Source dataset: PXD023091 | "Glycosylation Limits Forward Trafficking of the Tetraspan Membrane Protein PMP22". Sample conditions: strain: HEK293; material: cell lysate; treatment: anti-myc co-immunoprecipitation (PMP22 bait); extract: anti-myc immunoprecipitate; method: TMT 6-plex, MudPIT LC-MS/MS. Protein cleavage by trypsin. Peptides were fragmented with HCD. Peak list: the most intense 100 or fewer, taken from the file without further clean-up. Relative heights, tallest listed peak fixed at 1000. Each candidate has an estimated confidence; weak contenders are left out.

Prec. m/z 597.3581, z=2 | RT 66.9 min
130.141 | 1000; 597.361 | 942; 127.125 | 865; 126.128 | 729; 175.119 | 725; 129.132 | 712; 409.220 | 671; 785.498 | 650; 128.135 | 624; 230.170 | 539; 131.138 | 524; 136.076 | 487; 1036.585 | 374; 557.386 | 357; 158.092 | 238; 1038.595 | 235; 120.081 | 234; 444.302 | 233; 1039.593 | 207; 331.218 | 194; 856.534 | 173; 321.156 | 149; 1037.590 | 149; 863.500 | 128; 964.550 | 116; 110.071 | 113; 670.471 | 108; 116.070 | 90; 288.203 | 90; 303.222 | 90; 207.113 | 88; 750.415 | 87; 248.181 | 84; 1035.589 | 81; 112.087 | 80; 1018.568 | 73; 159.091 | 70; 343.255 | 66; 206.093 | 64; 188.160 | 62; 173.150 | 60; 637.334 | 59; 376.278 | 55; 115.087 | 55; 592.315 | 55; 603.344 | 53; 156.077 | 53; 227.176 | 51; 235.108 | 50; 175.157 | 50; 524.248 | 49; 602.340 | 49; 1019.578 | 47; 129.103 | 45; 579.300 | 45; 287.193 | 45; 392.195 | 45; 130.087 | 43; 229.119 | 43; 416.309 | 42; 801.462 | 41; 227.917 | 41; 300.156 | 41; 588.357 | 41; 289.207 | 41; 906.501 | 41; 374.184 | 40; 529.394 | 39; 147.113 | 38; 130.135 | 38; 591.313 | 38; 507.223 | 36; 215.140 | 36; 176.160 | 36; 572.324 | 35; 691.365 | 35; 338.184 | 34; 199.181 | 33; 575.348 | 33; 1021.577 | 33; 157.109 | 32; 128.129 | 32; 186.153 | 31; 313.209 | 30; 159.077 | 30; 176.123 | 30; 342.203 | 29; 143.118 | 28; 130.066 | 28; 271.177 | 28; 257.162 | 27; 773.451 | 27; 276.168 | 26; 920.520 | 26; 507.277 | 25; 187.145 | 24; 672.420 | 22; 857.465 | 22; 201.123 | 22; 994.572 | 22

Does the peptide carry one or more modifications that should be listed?
Yes. Mods: a TMT 6/10/11-plex tag on the N-terminus.

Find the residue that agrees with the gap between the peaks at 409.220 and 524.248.
Observed 115.028, residue mass 115.027, matched to aspartate (D).

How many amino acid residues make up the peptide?
It has 8 residues.

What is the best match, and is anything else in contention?
#1 [TMT6plex]-TLLLDAYR | very strong, 99%

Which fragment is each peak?
175.12 y1, 338.18 y2, 409.22 y3, 524.25 y4, 637.33 y5, 750.42 y6, 863.50 y7, 331.22 b1, 444.30 b2, 557.39 b3, 670.47 b4, 785.50 b5, 856.53 b6, 157.11 y1-H2O, 158.09 y1-NH3, 321.16 y2-NH3, 392.20 y3-NH3, 507.22 y4-NH3, 303.22 a1, 416.31 a2, 529.39 a3, 588.36 prec-H2O^2, 597.36 prec^2, 199.18 int LL-CO, 201.12 int LD-CO, 207.11 int AY-CO, 227.18 int LL, 229.12 int LD, 235.11 int AY, 300.16 int LDA, 342.20 int LLD, 112.09 Imm-R-NH3, 136.08 Imm-Y, 230.17 tag ion, 126.13 tag reporter, 127.13 tag reporter, 128.13 tag reporter, 128.14 tag reporter, 129.13 tag reporter, 130.14 tag reporter, 130.14 tag reporter, 131.14 tag reporter, 176.12 y1 M+1

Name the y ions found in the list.
y1, y2, y3, y4, y5, y6 and y7.

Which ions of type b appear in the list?
b1, b2, b3, b4, b5 and b6.

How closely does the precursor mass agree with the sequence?
Compared with the calculated m/z (597.3582), the error amounts to -0.2 ppm.

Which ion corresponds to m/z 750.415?
That peak, m/z 750.415, is y6: the last 6 residues (LLDAYR), charge 1+.